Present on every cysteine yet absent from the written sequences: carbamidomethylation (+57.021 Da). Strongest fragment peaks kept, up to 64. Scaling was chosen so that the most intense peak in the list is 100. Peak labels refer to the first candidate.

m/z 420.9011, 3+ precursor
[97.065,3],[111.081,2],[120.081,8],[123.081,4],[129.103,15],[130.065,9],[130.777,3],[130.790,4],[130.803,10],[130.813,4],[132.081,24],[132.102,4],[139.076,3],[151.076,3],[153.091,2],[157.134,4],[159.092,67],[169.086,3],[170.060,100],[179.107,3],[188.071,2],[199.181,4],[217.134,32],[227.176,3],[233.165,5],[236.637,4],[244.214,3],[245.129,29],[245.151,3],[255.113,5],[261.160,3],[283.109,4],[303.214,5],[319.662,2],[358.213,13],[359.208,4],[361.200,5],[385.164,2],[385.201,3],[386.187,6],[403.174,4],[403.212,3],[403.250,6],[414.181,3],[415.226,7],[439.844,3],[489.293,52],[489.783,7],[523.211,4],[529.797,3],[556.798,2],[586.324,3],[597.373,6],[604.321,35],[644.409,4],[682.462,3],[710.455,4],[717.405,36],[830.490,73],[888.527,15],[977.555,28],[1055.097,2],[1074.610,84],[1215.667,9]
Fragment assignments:
120.081 imm(F)
159.092 imm(W)
199.181 int. LI-CO
217.134 int. PF-CO
227.176 int. LI
233.165 int. FL-CO
236.637 y3-NH3²⁺
245.129 int. PF
245.151 y3²⁺
261.160 int. FL
358.213 int. PFL
359.208 y5²⁺
361.200 y2
403.212 a3
415.226 p-NH3³⁺
489.293 y3
586.324 int. PFLID
604.321 y4
717.405 y5
830.490 y6
977.555 y7
1074.610 y8
Proposed peptide: WPFLIDKRW (prob. 99%)
Modified residues: none
Molecular formula: C64H89N15O12
Calculated mass: 1259.6815 Da
Error: -0.0 ppm
Matched intensity: 62%
Source protein: Methionine adenosyltransferase 2 subunit beta (MAT2B, Q9NZL9)
Residues: 320-328
Species: Homo sapiens

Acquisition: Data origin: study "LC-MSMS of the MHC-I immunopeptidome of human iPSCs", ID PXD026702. The material is from Homo sapiens. The sample: strain: Fibro-iPSC; material: cells; treatment: interferon gamma; dose: 40 ng/mL; time: 72 hours; extract: MHC class I immunoprecipitation (W6/32). Digestion enzyme: none used. The data come from Q Exactive HF.